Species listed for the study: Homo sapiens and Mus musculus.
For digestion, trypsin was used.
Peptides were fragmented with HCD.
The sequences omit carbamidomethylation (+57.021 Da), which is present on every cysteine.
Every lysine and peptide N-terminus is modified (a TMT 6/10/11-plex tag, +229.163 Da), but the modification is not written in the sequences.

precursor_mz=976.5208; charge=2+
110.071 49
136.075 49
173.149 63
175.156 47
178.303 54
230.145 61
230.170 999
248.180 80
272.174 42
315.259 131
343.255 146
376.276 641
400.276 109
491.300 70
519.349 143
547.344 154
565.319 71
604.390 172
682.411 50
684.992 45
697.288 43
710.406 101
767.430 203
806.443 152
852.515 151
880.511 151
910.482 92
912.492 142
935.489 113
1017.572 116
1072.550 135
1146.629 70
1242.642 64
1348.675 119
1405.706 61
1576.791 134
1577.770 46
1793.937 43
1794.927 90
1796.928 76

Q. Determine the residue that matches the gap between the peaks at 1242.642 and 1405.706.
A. A gap of 163.064 fits tyrosine (Y), residue mass 163.063.

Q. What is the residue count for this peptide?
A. It contains 13 residues.

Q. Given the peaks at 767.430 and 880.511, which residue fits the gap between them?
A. The observed gap, 113.081, agrees with the residue mass of leucine or isoleucine (L/I), 113.084.

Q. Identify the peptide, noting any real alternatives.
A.
  LGFYGLHESDLDK [0.90]

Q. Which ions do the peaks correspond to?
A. 110.07 (imm. H) | 136.08 (imm. Y) | 230.17 (intact tag) | 315.26 (a1) | 343.26 (b1) | 376.28 (y1) | 400.28 (b2) | 491.30 (y2) | 519.35 (a3) | 547.34 (b3) | 604.39 (y3) | 682.41 (a4) | 710.41 (b4) | 767.43 (b5) | 806.44 (y5) | 852.52 (a6) | 880.51 (b6) | 935.49 (y6) | 1017.57 (b7) | 1072.55 (y7) | 1146.63 (b8) | 1242.64 (y9) | 1348.68 (b10) | 1405.71 (y10) | 1576.79 (b12)

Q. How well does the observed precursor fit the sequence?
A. Calculated m/z: 976.5301; error: -9.5 ppm.